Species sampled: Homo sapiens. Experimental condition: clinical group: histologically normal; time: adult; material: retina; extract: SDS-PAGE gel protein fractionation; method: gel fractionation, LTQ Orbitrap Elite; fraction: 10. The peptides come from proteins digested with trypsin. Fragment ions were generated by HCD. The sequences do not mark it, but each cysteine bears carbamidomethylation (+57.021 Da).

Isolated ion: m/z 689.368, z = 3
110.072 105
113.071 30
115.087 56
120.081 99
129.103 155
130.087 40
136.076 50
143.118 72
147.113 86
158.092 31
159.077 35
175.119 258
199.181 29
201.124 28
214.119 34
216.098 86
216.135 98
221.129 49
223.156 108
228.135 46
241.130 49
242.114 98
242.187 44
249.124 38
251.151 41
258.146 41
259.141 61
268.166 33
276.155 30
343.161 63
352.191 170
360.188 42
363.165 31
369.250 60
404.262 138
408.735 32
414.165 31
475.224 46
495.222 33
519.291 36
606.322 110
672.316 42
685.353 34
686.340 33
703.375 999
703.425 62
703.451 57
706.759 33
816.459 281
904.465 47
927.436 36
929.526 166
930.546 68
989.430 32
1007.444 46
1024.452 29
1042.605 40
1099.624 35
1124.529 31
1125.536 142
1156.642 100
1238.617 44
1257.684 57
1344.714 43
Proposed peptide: TR[+0.9840]TFNTSTGGLLLPSDTKR
ID confidence: favoured
Could also be: TRTFN[+0.9840]TSTGGLLLPSDTKR [outside chance]
Species: Homo sapiens | Measured neutral mass: 2065.082 Da
Identified fragments for the first candidate: 703.375 [y6]; 816.459 [y7]; 175.119 [y1]; 352.191 [y6 2+]; 404.262 [y3]; 606.322 [y5]; 120.081 [Imm-F]; 242.114 [b2-NH3]; 216.098 [internal-NT]; 343.161 [b3-NH3]; 259.141 [b2]; 221.129 [internal-TF-CO]; 241.130 [b2-H2O]; 475.224 [b9-H2O 2+]; 228.135 [internal-GGL]; 1007.444 [b10-NH3]; 360.188 [b3]; 249.124 [internal-TF]; 519.291 [y4]; 159.077 [internal-TG]; 408.735 [y7 2+]; 363.165 [internal-TFN]; 158.092 [y1-NH3]